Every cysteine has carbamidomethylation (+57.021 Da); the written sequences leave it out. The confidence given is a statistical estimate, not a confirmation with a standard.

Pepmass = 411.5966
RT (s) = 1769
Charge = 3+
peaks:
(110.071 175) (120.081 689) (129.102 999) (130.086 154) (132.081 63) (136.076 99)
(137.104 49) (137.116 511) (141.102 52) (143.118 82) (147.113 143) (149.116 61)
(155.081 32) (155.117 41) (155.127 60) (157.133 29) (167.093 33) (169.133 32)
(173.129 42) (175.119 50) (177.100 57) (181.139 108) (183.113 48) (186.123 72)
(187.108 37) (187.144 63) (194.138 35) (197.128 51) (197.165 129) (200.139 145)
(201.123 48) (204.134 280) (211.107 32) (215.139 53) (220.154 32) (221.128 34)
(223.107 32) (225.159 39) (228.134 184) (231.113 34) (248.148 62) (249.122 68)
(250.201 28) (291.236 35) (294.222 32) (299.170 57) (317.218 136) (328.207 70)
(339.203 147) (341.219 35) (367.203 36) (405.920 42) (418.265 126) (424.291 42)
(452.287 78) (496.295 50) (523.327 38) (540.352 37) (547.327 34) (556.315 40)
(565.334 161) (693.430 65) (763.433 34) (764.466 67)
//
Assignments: 120.081 [imm(F)]; 129.102 [y(1)-H2O]; 130.086 [y(1)-NH3]; 147.113 [y(1)]; 186.123 [y(2)-H2O]; 187.108 [y(2)-NH3]; 201.123 [y(4)-NH3²⁺]; 204.134 [y(2)]; 225.159 [b(2)-NH3]; 299.170 [internal NLA]; 317.218 [y(3)]; 339.203 [b(3)-NH3]; 341.219 [internal INL]; 405.920 [precursor-NH3³⁺]; 418.265 [y(4)]; 452.287 [b(4)-NH3]; 496.295 [y(9)²⁺]; 523.327 [b(5)-NH3]; 540.352 [b(5)]; 547.327 [y(5)-H2O]; 565.334 [y(5)]; 693.430 [y(6)]; 764.466 [y(7)]
Peptide: KINLAKFTLGK
Conf.: 99%
Mods: none; Elemental formula: C58H101N15O14; Error: +2.2 ppm; Matched intensity: 55%; Backbone bonds with an ion: 8 of 10; Residues whose order the peaks leave open: K1-I2, N3-L4

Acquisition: The sample was taken from Homo sapiens. Conditions of this sample: material: primary proximal tubular epithelial cells; method: SILAC spike-in (heavy reference), Q Exactive. MS/MS fragmentation: HCD.